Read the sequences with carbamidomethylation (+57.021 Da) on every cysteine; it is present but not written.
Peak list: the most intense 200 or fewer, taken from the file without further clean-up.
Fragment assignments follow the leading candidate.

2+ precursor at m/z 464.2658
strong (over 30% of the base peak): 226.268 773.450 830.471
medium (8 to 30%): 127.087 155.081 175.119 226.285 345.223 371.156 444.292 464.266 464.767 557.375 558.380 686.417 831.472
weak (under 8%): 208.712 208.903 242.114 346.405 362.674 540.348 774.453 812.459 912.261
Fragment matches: 127.087: a2, 155.081: b2, 175.119: y1, 242.114: b3, 345.223: y3, 371.156: b4, 444.292: y4, 464.266: prec^2, 464.767: prec^2 iso1, 540.348: y5-17, 557.375: y5, 558.380: y5 iso1, 686.417: y6, 773.450: y7, 774.453: y7 iso1, 812.459: y8-18, 830.471: y8, 831.472: y8 iso1
Candidate: PGSELVGLR
ID confidence: 99%
Calculated monoisotopic mass: 926.5185 Da | Precursor mass error: -1.6 ppm | Share of listed intensity explained: 84% | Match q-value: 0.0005 | From protein: isoleucine--tRNA ligase (CHLRE_16g651750v5, A8J9F3) | Organism: Chlamydomonas reinhardtii | Specificity: one end was not made by the enzyme | Order taken from the database: G7-L8

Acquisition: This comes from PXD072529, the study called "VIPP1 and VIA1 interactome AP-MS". The study's record names Synechocystis sp. PCC 6803 and Chlamydomonas reinhardtii. Experimental condition: extract: co-immunoprecipitation eluate, in-gel trypsin digest. Proteins were proteolysed with trypsin. How were the ions fragmented? By HCD.